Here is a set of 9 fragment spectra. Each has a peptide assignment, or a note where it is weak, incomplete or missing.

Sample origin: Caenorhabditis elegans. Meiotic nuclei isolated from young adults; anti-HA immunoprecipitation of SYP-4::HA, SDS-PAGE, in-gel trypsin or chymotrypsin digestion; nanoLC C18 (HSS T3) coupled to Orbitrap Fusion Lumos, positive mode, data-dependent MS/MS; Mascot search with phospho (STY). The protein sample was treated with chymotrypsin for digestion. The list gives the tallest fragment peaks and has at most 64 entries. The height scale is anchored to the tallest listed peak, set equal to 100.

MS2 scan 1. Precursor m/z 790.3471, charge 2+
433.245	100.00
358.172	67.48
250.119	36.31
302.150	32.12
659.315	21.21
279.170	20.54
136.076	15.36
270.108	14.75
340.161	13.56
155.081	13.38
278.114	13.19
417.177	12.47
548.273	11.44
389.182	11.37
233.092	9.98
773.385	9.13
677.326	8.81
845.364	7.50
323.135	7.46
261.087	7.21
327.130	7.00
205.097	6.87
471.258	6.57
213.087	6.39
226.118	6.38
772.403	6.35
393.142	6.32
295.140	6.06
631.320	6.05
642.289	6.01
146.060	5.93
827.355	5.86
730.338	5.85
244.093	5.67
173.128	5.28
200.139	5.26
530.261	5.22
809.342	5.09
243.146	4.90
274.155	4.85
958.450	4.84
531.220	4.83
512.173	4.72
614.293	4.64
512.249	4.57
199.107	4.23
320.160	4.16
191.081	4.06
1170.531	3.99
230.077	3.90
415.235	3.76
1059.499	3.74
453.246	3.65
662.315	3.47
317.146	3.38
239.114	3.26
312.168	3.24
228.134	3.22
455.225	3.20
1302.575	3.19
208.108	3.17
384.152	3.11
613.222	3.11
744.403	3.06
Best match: NYDQTLDSGDHTTL
Conf.: secure
Fragment assignments:
* 471.258 = y4+
* 730.338 = y7+
* 845.364 = y8+
* 958.450 = y9+
* 1059.499 = y10+
* 1302.575 = y12+
* 278.114 = b2+
* 393.142 = b3+
* 453.246 = y4-H2O+
* 827.355 = y8-H2O+
* 1170.531 = y11-NH3+
* 261.087 = b2-NH3+
* 250.119 = a2+
* 340.161 = int. HTT
* 136.076 = Imm-Y

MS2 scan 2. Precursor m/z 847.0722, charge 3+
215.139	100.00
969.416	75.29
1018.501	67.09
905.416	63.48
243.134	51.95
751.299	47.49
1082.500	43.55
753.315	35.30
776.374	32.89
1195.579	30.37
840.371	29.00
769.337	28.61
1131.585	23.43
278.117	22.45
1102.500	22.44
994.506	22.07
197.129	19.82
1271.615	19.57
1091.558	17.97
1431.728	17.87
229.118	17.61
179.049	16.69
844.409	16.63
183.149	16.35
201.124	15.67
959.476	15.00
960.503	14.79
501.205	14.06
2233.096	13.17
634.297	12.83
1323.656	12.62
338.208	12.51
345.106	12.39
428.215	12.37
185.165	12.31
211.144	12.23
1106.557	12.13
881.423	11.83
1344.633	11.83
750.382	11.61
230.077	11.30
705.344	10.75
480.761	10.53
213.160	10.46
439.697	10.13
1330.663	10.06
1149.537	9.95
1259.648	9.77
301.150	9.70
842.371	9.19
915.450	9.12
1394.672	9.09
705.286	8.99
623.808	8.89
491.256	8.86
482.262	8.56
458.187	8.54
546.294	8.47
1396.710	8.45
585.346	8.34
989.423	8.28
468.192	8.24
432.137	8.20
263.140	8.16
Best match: EILDNDSEKTAQIIEAARTSM[Oxidation]GM
Conf.: probable
Fragment assignments:
* 769.337 = y7+
* 840.371 = y8+
* 969.416 = y9+
* 1082.500 = y10+
* 1195.579 = y11+
* 1323.656 = y12+
* 1394.672 = y13+
* 243.134 = b2+
* 1344.633 = b12+
* 634.297 = y6-CH4SO+
* 776.374 = y8-CH4SO+
* 905.416 = y9-CH4SO+
* 1018.501 = y10-CH4SO+
* 1131.585 = y11-CH4SO+
* 1259.648 = y12-CH4SO+
* 1431.728 = y14-CH4SO+
* 2233.096 = y21-CH4SO+
* 338.208 = b3-H2O+
* 215.139 = a2+
* 301.150 = int. TAQ
* 345.106 = int. DND
* 432.137 = int. DNDS
* 458.187 = int. LDND

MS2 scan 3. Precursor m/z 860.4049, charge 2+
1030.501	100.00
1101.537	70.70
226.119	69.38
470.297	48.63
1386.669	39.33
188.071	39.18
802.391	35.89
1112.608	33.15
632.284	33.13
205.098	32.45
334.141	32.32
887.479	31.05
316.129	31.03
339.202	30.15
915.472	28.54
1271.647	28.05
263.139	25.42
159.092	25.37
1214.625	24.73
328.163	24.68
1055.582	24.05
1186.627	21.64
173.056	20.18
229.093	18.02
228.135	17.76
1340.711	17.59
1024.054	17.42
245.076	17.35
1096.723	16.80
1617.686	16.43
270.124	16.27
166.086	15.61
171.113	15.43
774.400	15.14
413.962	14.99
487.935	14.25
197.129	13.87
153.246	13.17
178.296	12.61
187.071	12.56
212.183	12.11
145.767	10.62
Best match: RMSQEVAIDALGDEW
Conf.: secure
Fragment assignments:
* 205.098 = y1+
* 334.141 = y2+
* 632.284 = b5+
* 802.391 = b7+
* 915.472 = b8+
* 1030.501 = b9+
* 1101.537 = b10+
* 1214.625 = b11+
* 1271.647 = b12+
* 1386.669 = b13+
* 316.129 = y2-H2O+
* 774.400 = a7+
* 887.479 = a8+
* 1186.627 = a11+
* 171.113 = int. VA
* 173.056 = int. GD
* 187.071 = int. DA
* 245.076 = int. DE
* 159.092 = Imm-W

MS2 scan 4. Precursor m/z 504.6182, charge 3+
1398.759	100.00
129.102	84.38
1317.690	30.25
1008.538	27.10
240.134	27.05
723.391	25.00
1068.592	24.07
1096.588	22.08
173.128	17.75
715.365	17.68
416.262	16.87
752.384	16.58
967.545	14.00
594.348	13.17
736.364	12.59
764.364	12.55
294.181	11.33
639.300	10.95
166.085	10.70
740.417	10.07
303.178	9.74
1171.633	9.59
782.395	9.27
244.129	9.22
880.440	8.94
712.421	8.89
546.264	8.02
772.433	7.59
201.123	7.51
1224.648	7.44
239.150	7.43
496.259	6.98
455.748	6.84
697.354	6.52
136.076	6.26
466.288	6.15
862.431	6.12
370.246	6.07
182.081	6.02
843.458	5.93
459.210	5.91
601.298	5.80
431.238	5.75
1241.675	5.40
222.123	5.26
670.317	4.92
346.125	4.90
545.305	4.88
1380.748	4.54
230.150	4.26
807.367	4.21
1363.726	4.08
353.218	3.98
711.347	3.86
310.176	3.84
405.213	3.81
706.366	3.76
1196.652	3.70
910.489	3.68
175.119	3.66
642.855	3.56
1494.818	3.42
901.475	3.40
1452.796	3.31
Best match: ARRVQEINEQRL
Conf.: secure
Fragment assignments:
* 416.262 = y3+
* 545.305 = y4+
* 772.433 = y6+
* 901.475 = y7+
* 642.855 = y10++
* 740.417 = b6+
* 967.545 = b8+
* 1096.588 = b9+
* 1224.648 = b10+
* 1380.748 = b11+
* 466.288 = b4-NH3+
* 594.348 = b5-NH3+
* 723.391 = b6-NH3+
* 1363.726 = b11-NH3+
* 712.421 = a6+
* 1068.592 = a9+
* 1196.652 = a10+

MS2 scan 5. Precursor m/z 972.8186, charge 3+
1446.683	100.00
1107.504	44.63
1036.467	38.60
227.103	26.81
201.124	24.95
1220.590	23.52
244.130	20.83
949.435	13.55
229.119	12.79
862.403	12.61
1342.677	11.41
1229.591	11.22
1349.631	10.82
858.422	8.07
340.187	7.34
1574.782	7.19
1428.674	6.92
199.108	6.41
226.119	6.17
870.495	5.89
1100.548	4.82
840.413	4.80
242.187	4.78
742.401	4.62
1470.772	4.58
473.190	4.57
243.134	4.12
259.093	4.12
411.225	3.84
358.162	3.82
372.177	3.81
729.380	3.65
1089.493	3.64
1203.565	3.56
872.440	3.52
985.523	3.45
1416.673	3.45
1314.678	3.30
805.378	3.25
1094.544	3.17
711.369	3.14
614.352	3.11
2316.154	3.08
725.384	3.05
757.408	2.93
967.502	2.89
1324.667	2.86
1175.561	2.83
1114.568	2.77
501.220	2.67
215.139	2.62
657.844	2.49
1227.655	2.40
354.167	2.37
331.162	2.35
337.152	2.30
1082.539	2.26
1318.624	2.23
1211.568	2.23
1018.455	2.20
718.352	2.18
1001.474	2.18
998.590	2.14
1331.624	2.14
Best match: DLEDKKEIEELKPEIASSGSSRGSSPQ
Conf.: secure
Fragment assignments:
* 244.130 = y2+
* 331.162 = y3+
* 718.352 = y7+
* 805.378 = y8+
* 862.403 = y9+
* 949.435 = y10+
* 1036.467 = y11+
* 1107.504 = y12+
* 1220.590 = y13+
* 1349.631 = y14+
* 1446.683 = y15+
* 1574.782 = y16+
* 1094.544 = y21++
* 2316.154 = y22+
* 229.119 = b2+
* 358.162 = b3+
* 473.190 = b4+
* 729.380 = b6+
* 858.422 = b7+
* 1100.548 = b9+
* 1229.591 = b10+
* 1342.677 = b11+
* 1470.772 = b12+
* 226.119 = y2-H2O+
* 227.103 = y2-NH3+
* 1018.455 = y11-H2O+
* 1089.493 = y12-H2O+
* 1203.565 = y13-NH3+
* 1331.624 = y14-H2O+
* 1428.674 = y15-H2O+
* 711.369 = b6-H2O+
* 840.413 = b7-H2O+
* 1082.539 = b9-H2O+
* 1324.667 = b11-H2O+
* 201.124 = a2+
* 1314.678 = a11+
* 215.139 = int. LE-CO
* 242.187 = int. LK
* 243.134 = int. LE
* 259.093 = int. EE
* 340.187 = int. PEI
* 354.167 = int. EIE-H2O
* 372.177 = int. EIE
* 411.225 = int. PEIA
* 501.220 = int. EIEE

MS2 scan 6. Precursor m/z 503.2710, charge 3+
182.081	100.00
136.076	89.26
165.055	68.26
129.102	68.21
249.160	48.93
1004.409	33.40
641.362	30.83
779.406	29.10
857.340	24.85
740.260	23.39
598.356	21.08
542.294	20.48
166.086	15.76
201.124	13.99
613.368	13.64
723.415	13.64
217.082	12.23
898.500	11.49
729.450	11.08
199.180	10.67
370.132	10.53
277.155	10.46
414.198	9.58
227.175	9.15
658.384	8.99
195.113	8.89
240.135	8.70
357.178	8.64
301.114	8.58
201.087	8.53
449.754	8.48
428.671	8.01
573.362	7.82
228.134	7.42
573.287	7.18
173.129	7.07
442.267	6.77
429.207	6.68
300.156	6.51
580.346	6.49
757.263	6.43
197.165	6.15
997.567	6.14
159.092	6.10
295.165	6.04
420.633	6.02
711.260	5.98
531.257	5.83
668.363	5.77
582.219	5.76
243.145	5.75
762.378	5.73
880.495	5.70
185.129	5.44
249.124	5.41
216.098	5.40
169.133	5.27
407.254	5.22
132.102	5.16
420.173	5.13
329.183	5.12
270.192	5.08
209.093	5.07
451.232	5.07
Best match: KNDALVKEVSELY
Conf.: secure
Fragment assignments:
* 182.081 = y1+
* 295.165 = y2+
* 243.145 = b2+
* 429.207 = b4+
* 542.294 = b5+
* 641.362 = b6+
* 898.500 = b8+
* 449.754 = b8++
* 997.567 = b9+
* 277.155 = y2-H2O+
* 880.495 = b8-H2O+
* 613.368 = a6+
* 300.156 = int. DAL
* 301.114 = int. NDA
* 414.198 = int. NDAL
* 136.076 = Imm-Y

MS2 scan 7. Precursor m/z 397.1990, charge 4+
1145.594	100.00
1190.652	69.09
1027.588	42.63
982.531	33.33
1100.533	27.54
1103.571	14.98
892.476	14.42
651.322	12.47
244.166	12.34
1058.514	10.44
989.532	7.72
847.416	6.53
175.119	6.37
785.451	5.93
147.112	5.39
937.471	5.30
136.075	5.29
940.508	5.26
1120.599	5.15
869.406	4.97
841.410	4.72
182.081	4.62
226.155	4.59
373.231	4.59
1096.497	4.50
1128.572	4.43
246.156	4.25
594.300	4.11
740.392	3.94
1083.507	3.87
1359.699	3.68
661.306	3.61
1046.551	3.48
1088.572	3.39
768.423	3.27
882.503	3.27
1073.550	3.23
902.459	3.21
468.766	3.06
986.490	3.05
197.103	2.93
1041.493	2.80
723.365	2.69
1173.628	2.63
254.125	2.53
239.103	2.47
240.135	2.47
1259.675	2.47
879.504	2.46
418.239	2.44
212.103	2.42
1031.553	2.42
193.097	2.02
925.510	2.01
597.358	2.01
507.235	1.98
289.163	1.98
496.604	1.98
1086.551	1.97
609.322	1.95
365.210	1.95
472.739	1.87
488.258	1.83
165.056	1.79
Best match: RC[Carbamidomethyl]EKTGHSGTLDPK
Conf.: favoured
Fragment assignments:
* 147.112 = y1+
* 244.166 = y2+
* 869.406 = b7+
* 507.235 = b9++
* 226.155 = y2-H2O+
* 1096.497 = b10-H2O+
* 841.410 = a7+

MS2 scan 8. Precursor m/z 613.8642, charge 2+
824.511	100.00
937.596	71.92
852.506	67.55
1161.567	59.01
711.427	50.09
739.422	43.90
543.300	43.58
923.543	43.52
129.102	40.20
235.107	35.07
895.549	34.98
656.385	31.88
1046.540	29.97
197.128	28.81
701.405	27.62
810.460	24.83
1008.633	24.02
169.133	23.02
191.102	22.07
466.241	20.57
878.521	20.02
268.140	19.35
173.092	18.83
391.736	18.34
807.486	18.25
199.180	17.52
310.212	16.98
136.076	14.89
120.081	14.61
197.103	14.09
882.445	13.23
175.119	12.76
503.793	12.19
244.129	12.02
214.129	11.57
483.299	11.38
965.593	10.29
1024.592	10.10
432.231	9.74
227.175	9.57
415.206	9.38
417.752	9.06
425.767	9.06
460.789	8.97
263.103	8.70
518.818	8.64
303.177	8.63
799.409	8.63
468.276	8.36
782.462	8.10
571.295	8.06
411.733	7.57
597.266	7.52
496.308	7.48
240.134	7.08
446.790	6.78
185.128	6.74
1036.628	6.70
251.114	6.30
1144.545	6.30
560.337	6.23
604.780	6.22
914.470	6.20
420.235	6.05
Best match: RNGSKPVLIATA
Conf.: secure
Fragment assignments:
* 191.102 = y2+
* 415.206 = b4+
* 543.300 = b5+
* 739.422 = b7+
* 852.506 = b8+
* 965.593 = b9+
* 483.299 = b9++
* 1036.628 = b10+
* 518.818 = b10++
* 173.092 = y2-H2O+
* 244.129 = y3-H2O+
* 417.752 = b8-H2O++
* 560.337 = b11-H2O++
* 711.427 = a7+
* 824.511 = a8+
* 937.596 = a9+
* 1008.633 = a10+
* 310.212 = int. PVL

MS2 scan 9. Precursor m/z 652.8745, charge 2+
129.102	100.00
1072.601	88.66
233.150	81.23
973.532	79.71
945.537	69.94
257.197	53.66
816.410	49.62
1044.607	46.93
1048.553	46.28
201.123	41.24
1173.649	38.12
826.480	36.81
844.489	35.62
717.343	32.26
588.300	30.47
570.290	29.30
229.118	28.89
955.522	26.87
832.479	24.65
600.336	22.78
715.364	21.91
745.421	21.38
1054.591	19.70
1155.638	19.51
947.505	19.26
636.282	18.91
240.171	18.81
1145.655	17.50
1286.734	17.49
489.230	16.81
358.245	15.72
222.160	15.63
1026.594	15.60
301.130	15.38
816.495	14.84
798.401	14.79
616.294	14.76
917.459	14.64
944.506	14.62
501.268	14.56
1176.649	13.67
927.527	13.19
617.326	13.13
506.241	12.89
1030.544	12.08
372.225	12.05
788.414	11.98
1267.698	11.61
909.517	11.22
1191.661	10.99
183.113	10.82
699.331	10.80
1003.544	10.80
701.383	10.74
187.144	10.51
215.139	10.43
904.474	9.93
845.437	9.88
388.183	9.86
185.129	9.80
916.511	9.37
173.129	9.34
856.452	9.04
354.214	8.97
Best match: KKTN[Deamidated]GSKVEVTL
Conf.: secure
Fragment assignments:
* 233.150 = y2+
* 832.479 = y8+
* 947.505 = y9+
* 1048.553 = y10+
* 1176.649 = y11+
* 257.197 = b2+
* 358.245 = b3+
* 617.326 = b6+
* 745.421 = b7+
* 844.489 = b8+
* 973.532 = b9+
* 1072.601 = b10+
* 1173.649 = b11+
* 215.139 = y2-H2O+
* 1030.544 = y10-H2O+
* 240.171 = b2-NH3+
* 826.480 = b8-H2O+
* 955.522 = b9-H2O+
* 1054.591 = b10-H2O+
* 1155.638 = b11-H2O+
* 816.495 = a8+
* 945.537 = a9+
* 1044.607 = a10+
* 1145.655 = a11+
* 173.129 = int. VT-CO
* 183.113 = int. VT-H2O
* 201.123 = int. VT
* 229.118 = int. VE
* 372.225 = int. GSKV
* 388.183 = int. N[Deamidated]GSK